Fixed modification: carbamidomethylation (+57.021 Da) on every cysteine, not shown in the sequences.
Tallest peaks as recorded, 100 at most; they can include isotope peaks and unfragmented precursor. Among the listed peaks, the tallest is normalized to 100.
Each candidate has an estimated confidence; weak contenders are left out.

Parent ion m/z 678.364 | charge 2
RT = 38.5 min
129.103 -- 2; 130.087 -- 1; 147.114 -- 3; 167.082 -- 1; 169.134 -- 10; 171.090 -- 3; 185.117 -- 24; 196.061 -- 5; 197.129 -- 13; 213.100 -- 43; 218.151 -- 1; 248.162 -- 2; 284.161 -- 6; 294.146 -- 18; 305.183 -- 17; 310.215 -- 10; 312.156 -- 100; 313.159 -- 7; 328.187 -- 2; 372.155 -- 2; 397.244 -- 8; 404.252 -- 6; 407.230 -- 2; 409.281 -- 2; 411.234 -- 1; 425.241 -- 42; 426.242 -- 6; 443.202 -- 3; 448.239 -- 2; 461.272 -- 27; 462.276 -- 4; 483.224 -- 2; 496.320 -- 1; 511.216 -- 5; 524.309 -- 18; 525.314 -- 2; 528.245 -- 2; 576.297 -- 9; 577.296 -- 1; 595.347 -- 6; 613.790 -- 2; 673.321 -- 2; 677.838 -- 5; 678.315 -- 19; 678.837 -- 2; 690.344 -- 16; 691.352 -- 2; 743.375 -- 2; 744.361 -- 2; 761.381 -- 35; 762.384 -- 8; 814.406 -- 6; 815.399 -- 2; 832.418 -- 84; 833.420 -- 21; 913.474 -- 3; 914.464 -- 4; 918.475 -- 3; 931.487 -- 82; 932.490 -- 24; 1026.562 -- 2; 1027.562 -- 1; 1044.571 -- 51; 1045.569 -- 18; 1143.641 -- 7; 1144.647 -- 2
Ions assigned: 147.11 y1 | 248.16 y2 | 305.18 y3 | 404.25 y4 | 461.27 y5 | 576.30 y6 | 690.34 y7 | 761.38 y8 | 832.42 y9 | 931.49 y10 | 1044.57 y11 | 1143.64 y12 | 312.16 b3 | 425.24 b4 | 524.31 b5 | 595.35 b6 | 129.10 y1-18 | 130.09 y1-17 | 673.32 y7-17 | 743.38 y8-18 | 744.36 y8-17 | 814.41 y9-18 | 815.40 y9-17 | 913.47 y10-18 | 914.46 y10-17 | 1026.56 y11-18 | 294.15 b3-18 | 407.23 b4-18 | 284.16 a3 | 397.24 a4 | 169.13 internal-PV-28 | 197.13 internal-PV | 310.22 internal-PVL | 372.16 internal-AAND | 409.28 internal-PVLV | 313.16 b3 iso1 | 426.24 b4 iso1 | 462.28 y5 iso1 | 525.31 b5 iso1 | 577.30 y6 iso1 | 691.35 y7 iso1 | 762.38 y8 iso1 | 833.42 y9 iso1 | 932.49 y10 iso1 | 1027.56 y11-18 iso1 | 1045.57 y11 iso1 | 1144.65 y12 iso1
Proposed peptide: DPVLVAANDGVGTK
ID confidence: almost certain
Calculated mass: 1354.7092 Da
Bond coverage: 12 of 13
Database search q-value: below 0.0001
Protein's organism: Brucella abortus
Neutral mass: 1354.713 Da

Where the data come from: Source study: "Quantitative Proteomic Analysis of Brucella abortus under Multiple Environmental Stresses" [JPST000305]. Taxon: Brucella abortus. Recorded for this sample: strain: 104-M; material: cells. The digestion used trypsin. The mass spectrometer used for acquisition was Q Exactive.